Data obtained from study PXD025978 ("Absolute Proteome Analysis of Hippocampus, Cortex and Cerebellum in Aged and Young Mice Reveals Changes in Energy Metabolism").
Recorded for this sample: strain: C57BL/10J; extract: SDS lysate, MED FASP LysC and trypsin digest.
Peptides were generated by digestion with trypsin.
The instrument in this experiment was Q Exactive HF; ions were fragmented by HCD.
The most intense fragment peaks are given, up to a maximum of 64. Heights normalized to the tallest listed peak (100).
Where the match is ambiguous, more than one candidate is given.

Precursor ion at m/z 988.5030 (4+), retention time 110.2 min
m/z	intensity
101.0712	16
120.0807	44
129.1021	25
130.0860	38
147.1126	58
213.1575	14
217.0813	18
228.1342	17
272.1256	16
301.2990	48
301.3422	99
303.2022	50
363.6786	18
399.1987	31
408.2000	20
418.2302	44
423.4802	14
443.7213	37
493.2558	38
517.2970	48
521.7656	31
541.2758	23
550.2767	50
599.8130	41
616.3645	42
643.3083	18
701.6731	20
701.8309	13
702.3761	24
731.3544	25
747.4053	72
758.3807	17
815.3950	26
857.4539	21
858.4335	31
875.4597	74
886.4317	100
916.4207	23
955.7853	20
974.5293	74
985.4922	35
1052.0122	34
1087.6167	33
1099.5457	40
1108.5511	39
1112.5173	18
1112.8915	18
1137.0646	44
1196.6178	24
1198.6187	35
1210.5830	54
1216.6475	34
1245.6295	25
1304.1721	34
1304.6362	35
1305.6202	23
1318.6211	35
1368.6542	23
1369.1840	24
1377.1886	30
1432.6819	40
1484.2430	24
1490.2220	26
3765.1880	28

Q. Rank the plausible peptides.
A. RGTGGVDTAAVGGVFDVSNADRLGFSEVELVQMVVDGVK (0.98)

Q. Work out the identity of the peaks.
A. Q immonium at 101.0712 | F immonium at 120.0807 | y1-H2O at 129.1021 | y1-NH3 at 130.0860 | y1 at 147.1126 | internal-LV at 213.1575 | internal-DT at 217.0813 | internal-VQ at 228.1342 | internal-GVD at 272.1256 | y3 at 303.2022 | b8-H2O^2 at 363.6786 | b9-H2O^2 at 399.1987 | b9^2 at 408.2000 | y4 at 418.2302 | b10^2 at 443.7213 | b11^2 at 493.2558 | y5 at 517.2970 | b12^2 at 521.7656 | b13-H2O^2 at 541.2758 | b13^2 at 550.2767 | b14^2 at 599.8130 | y6 at 616.3645 | b7 at 643.3083 | b22^3 at 701.6731 | y7 at 747.4053 | b24^3 at 758.3807 | b9 at 815.3950 | y8-H2O at 857.4539 | y8-NH3 at 858.4335 | y8 at 875.4597 | b10 at 886.4317 | y9 at 974.5293 | b11 at 985.4922 | b22^2 at 1052.0122 | y10 at 1087.6167 | b13 at 1099.5457 | b23^2 at 1108.5511 | b24^2 at 1137.0646 | y22^2 at 1196.6178 | b14 at 1198.6187 | b25^2 at 1210.5830 | y11 at 1216.6475 | b27^2 at 1318.6211 | y25-NH3^2 at 1368.6542 | y25^2 at 1377.1886 | b29^2 at 1432.6819

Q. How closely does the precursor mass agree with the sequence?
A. With a calculated m/z of 988.5034, the error comes to -0.4 ppm.

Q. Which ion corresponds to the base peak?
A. It is b10 at m/z 886.4317: the first 10 residues (RGTGGVDTAA), charge 1+.

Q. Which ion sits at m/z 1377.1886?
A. The peak at m/z 1377.1886 is y25^2: the last 25 residues (FDVSNADRLGFSEVELVQMVVDGVK), charge 2+.